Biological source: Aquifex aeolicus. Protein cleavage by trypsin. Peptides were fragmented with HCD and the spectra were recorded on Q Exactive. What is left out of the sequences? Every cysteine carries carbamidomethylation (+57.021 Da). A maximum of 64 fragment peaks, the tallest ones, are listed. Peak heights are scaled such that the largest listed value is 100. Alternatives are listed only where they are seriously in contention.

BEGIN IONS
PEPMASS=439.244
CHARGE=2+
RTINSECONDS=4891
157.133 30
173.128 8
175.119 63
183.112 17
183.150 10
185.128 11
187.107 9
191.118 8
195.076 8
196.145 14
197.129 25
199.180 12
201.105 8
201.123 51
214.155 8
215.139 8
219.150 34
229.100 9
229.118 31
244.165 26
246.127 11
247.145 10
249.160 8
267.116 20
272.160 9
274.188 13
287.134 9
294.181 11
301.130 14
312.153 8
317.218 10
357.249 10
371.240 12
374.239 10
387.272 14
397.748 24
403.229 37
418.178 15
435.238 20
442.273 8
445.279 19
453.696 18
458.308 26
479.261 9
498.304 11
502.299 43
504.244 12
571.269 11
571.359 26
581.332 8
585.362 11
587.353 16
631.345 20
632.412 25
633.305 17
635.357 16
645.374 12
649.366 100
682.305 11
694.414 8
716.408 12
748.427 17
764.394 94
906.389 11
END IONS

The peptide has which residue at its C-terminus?
Residue: arginine (R).

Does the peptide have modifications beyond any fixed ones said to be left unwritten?
No, none.

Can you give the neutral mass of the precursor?
The value is 876.473 Da, the product of (m/z − 1.00728) and 2.

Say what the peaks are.
m/z 175.119: y1 +R
m/z 403.229: y3 +VE
m/z 502.299: y4 +V
m/z 649.366: y5 +F
m/z 764.394: y6 +D
m/z 229.118: b2 +ID
m/z 287.134: y2-NH3
m/z 201.123: a2

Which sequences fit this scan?
1. IDFVVER 99%

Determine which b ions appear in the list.
b2.

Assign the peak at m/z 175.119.
m/z 175.119 corresponds to y1, i.e. the last residue (R), charge 1+.